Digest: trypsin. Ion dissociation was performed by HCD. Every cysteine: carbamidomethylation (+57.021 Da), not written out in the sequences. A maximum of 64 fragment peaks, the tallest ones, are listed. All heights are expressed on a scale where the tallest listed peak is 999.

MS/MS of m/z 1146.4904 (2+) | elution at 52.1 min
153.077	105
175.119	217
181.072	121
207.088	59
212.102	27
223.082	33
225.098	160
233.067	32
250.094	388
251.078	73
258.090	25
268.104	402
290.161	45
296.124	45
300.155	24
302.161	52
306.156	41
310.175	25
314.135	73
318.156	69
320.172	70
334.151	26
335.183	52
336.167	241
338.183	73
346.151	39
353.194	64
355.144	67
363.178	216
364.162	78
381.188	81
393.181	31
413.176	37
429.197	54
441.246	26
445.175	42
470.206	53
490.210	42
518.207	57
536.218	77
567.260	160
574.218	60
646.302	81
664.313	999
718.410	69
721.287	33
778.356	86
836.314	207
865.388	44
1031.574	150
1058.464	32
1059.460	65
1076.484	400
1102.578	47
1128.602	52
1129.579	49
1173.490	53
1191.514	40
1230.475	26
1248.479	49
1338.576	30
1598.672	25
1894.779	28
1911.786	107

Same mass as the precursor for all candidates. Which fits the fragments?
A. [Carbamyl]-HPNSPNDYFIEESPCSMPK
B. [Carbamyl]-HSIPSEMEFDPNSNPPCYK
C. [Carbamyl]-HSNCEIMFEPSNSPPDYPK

B, peptide [Carbamyl]-HSIPSEMEFDPNSNPPCYK. Matches among the b and y ions: 1 for A, 14 for B and 2 for C.

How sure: 99%
Annotated peaks: 310.175 is y2, 470.206 is y3, 567.260 is y4, 664.313 is y5, 778.356 is y6, 865.388 is y7, 1076.484 is y9, 1191.514 is y10, 1338.576 is y11, 1598.672 is y13, 1911.786 is y16, 181.072 is b1, 268.104 is b2, 381.188 is b3, 1058.464 is y9-H2O, 1059.460 is y9-NH3, 1173.490 is y10-H2O, 1894.779 is y16-NH3, 250.094 is b2-H2O, 363.178 is b3-H2O, 153.077 is a1, 353.194 is a3, 212.102 is int PN, 258.090 is int PC, 296.124 is int PSE-H2O, 314.135 is int PSE, 355.144 is int PPC, 413.176 is int PNSN, 445.175 is int PSEM, 518.207 is int PPCY, 574.218 is int PSEME, 721.287 is int PSEMEF